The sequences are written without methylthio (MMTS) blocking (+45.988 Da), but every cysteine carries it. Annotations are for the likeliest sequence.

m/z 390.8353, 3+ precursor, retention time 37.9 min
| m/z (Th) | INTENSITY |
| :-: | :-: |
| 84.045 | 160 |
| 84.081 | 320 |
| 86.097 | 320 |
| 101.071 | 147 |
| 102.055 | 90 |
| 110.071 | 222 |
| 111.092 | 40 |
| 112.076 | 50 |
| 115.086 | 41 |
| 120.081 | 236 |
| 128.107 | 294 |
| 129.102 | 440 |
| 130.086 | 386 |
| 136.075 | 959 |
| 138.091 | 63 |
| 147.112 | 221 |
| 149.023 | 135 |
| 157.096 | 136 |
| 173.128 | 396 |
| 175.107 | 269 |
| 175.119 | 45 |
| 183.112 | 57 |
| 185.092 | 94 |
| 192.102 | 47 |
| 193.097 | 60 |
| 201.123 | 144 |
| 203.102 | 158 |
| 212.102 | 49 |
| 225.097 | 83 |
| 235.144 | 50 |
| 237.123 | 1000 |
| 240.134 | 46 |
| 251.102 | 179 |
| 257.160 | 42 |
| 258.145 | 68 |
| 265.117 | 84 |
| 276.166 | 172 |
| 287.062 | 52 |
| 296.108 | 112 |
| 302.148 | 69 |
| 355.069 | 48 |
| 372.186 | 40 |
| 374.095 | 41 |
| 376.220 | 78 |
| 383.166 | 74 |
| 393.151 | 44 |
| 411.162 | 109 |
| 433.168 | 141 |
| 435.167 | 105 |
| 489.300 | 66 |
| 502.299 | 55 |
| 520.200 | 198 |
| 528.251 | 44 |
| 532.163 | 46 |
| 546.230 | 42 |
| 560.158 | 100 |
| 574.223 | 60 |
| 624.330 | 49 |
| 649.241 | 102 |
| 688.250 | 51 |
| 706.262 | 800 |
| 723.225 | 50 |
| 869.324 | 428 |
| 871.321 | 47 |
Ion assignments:
  147.112 y1
  296.108 y2
  433.168 y3
  520.200 y4
  649.241 y5
  706.262 y6
  869.324 y7
  435.167 y7++
  201.123 b2
  129.102 y1-H2O
  130.086 y1-NH3
  688.250 y6-H2O
  183.112 b2-H2O
  173.128 a2
  175.107 internal TT-CO
  185.092 internal TT-H2O
  203.102 internal TT
  225.097 internal SH
  237.123 internal TY-CO
  265.117 internal TY
  287.062 internal HC
  374.095 internal SHC
  411.162 internal GESH
  84.045 E-H2O immonium
  84.081 K-NH3 immonium
  102.055 E immonium
  110.071 H immonium
  136.075 Y immonium
Best candidate: VTTYGESHCK (confidence 99%)
Elemental formula: C48H75N13O17S2
Precursor mass error: -0.4 ppm
Backbone bonds with an ion: 8 of 9
Protein: Chorismate synthase ARO2 (ARO2, P28777)
Species: Saccharomyces cerevisiae
Neutral mass: 1169.484 Da

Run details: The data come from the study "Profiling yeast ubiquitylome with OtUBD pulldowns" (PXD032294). The specimen is from Saccharomyces cerevisiae. Protein cleavage by trypsin. These spectra were measured on Q Exactive.